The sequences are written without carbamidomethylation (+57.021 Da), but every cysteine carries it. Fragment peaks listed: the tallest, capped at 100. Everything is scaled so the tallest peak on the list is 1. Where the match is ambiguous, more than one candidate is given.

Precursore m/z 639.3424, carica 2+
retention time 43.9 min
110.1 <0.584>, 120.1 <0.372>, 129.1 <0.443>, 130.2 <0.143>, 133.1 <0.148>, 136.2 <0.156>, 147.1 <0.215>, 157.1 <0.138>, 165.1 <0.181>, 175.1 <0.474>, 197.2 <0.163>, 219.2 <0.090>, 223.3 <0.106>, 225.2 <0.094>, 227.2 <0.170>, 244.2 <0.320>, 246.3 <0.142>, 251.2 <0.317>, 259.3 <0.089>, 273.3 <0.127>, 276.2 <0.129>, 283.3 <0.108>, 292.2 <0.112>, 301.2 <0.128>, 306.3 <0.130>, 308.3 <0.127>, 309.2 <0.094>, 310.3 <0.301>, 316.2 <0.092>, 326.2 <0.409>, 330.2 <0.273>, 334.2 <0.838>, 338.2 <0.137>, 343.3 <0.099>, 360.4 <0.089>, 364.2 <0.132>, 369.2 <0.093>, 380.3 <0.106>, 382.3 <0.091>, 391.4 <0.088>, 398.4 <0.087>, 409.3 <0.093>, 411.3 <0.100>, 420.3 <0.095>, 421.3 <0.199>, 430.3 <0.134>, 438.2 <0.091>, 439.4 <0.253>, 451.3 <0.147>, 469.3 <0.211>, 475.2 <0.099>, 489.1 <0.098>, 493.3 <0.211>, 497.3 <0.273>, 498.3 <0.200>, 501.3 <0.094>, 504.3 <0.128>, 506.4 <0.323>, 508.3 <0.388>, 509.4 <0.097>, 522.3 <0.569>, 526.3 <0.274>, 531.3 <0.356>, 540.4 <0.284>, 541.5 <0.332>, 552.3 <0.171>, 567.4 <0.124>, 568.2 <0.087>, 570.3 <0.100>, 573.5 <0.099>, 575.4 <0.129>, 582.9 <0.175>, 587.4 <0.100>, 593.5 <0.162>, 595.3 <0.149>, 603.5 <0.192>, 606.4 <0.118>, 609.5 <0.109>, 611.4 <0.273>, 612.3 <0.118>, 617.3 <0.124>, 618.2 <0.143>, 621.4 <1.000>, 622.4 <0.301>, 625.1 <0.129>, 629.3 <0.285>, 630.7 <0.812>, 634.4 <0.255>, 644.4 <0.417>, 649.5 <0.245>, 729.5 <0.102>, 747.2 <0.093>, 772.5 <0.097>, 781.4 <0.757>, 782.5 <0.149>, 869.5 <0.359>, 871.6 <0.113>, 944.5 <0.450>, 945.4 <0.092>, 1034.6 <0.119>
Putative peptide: (+26)-IGHYHLTSPAR (prob. 0.70); else another sequence or form (prob. 0.30)
Identified fragments:
110.1	imm(H)
136.2	imm(Y)
157.1	y1-H2O
175.1	y1
197.2	b2
246.3	y2
306.3	a3
316.2	b3-H2O
326.2	y3-NH3
334.2	b3
343.3	y3
391.4	y7²⁺
430.3	y4
469.3	a4
497.3	b4
531.3	y5
541.5	y9²⁺
630.7	parent-H2O²⁺
634.4	b5
644.4	y6
781.4	y7
782.5	y7 iso1
944.5	y8
945.4	y8 iso1

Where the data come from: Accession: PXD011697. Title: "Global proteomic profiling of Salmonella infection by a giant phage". This one is from Salmonella phage SPN3US. Cells pelleted, boiled in SDS buffer, separated on 12% SDS-PAGE, each lane cut into six slices, reduced (TCEP), alkylated (iodoacetamide), trypsin digested in gel; HPLC-ESI-MS/MS on Orbitrap Fusion Lumos. Experimental condition: material: cells; medium: M9CA medium with glucose. Cleaved with trypsin. Measured on Orbitrap Fusion Lumos. Low-resolution MS/MS; allow 0.5 m/z on fragment masses.